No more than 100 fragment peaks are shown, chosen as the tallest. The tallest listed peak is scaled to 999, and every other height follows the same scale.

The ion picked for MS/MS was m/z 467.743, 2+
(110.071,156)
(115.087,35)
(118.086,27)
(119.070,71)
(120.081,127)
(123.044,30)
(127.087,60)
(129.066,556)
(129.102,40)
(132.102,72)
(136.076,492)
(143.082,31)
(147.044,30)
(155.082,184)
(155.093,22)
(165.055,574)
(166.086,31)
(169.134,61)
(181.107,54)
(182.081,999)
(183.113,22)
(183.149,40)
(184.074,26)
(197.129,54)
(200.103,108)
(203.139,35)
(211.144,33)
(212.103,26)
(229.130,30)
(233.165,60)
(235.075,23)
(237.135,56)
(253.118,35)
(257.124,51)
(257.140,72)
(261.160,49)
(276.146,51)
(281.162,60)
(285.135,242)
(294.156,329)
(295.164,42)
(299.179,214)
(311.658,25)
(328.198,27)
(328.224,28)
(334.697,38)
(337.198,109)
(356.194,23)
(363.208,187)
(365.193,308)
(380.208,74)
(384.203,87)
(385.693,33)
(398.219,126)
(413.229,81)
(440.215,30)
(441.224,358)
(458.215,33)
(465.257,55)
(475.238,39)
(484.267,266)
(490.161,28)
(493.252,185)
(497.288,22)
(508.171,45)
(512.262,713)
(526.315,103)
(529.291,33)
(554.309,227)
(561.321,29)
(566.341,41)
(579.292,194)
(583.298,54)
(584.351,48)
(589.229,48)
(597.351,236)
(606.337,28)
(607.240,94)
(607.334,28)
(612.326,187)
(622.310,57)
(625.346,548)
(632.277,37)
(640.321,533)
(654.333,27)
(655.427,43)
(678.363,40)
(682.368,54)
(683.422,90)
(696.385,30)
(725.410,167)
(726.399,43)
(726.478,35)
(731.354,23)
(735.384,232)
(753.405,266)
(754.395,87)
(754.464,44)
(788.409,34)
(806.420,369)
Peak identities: 182.08 -> y1+; 295.16 -> y2+; 579.29 -> y4+; 678.36 -> y5+; 735.38 -> y6+; 806.42 -> y7+; 129.07 -> b2+; 200.10 -> b3+; 257.12 -> b4+; 356.19 -> b5+; 493.25 -> b6+; 640.32 -> b7+; 753.41 -> b8+; 475.24 -> b6-H2O+; 622.31 -> b7-H2O+; 311.66 -> b7-H2O++; 229.13 -> a4+; 328.20 -> a5+; 465.26 -> a6+; 612.33 -> a7+; 725.41 -> a8+; 294.16 -> internal GVH; 365.19 -> internal AGVH; 384.20 -> internal VHF; 398.22 -> internal HFI; 441.22 -> internal GVHF; 497.29 -> internal VHFI; 110.07 -> imm(H); 120.08 -> imm(F); 136.08 -> imm(Y)
Candidate: GAAGVHFIY
Certainty: almost certain, 99%
PTMs: none; Molecular formula: C45H63N11O11; Calculated monoisotopic mass: 933.4709 Da; Backbone bonds with an ion: 7 of 8; From protein: Heterogeneous nuclear ribonucleoprotein F (HNRNPF, P52597); Position in protein: 39-47; Species: Homo sapiens

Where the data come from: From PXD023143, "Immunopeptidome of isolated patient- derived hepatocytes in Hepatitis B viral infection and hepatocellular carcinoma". The sample analysed here came from Homo sapiens. Conditions of this sample: extract: HLA-I bound peptides (immunoprecipitation). These peptides were analyzed without prior protease digestion. Fragmentation by HCD; spectra measured on Orbitrap Fusion Lumos.